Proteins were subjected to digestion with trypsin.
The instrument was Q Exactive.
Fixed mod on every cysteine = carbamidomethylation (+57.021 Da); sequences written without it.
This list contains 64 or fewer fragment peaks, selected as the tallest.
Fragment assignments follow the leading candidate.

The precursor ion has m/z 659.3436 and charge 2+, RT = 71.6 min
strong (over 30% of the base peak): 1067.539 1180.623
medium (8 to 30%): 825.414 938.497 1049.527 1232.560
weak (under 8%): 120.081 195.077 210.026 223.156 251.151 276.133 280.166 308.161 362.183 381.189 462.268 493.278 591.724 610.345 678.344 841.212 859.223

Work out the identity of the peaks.
1067.54 → y9
1180.62 → y10
938.50 → y8
825.41 → y7
1049.53 → y9-H2O
462.27 → y4
223.16 → a2
678.34 → y6
362.18 → b3-H2O
251.15 → b2
493.28 → b4
120.08 → Imm-F

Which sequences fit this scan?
{"HIEIFTDLSSR": "99%"}